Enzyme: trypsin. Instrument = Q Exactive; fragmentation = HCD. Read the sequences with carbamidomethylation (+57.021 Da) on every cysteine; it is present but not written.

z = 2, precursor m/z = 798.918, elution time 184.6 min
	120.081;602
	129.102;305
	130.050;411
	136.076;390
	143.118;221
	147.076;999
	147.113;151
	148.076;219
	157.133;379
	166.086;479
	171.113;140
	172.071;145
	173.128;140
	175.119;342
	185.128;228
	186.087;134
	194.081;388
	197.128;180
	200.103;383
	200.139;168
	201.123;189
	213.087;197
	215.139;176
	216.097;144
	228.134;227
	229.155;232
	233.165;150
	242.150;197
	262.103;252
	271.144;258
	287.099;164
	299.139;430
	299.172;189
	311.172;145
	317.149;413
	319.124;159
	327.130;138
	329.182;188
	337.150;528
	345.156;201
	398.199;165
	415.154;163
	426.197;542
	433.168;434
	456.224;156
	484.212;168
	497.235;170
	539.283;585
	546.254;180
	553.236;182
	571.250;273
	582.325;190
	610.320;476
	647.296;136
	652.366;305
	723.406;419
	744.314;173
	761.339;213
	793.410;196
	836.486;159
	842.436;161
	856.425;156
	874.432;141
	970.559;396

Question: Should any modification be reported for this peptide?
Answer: No, none.

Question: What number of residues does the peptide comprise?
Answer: 16 residues in total.

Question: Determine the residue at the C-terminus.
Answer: Glutamine (Q).

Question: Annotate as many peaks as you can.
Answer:
130.05: y1-NH3
147.08: y1
157.13: a2
185.13: b2
262.10: y2
287.10: int. NGD
311.17: int. INT-H2O
319.12: y3
327.13: int. PDGG
329.18: int. INT
415.15: y4-H2O
426.20: int. PDGGV
433.17: y4
539.28: int. PDGGVI
546.25: y5
582.33: a7
610.32: b7
647.30: y6
723.41: b8
744.31: y7-NH3
761.34: y7
836.49: b9
856.43: y8-H2O
874.43: y8

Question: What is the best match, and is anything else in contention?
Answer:
  ALPDGGVIINTLNGDQ: confident

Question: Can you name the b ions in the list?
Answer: b2, b7, b8 and b9.